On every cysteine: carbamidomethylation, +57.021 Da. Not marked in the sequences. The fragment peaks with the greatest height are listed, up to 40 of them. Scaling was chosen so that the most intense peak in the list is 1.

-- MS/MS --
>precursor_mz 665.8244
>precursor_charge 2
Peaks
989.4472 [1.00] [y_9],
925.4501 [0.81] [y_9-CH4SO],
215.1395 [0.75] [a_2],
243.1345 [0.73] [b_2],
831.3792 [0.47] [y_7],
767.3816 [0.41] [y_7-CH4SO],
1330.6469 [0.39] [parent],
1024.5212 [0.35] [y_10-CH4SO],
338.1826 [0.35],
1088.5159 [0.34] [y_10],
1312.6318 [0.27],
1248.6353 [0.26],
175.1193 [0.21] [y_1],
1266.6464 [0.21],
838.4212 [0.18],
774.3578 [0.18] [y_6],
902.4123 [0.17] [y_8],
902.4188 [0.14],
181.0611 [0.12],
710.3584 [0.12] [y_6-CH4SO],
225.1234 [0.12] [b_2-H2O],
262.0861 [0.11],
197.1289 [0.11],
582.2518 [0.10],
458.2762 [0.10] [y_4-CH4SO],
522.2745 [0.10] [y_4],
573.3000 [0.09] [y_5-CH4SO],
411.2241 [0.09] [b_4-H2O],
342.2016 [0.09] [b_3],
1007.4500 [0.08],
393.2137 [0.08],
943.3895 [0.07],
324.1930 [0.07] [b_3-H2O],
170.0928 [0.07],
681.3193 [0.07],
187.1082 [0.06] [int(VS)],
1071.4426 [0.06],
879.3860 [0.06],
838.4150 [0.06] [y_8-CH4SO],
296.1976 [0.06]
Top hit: ELVSAGHDM(ox)SLR
Probability correct: 0.99
Error: -0.3 ppm; Intensity explained: 74%; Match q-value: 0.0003; Protein's organism: Sordaria macrospora; Order not fixed by the main ion series: E1-L2, H7-D8, M9-L11

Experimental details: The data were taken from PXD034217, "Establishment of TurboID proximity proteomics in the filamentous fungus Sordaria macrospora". Organism(s): Sordaria macrospora. The sample: material: mycelium; medium: Sordaria Westergaard's medium with 50 nM biotin and 40 mg/L arginine; time: 4 days growth; treatment: biotin boost 10 µM, 30 min; extract: biotin affinity purification (Strep-Tactin). Protease used: trypsin. The peptides were measured on Q Exactive HF. Fragments with a clear isotope pattern were recalculated as singly charged ions.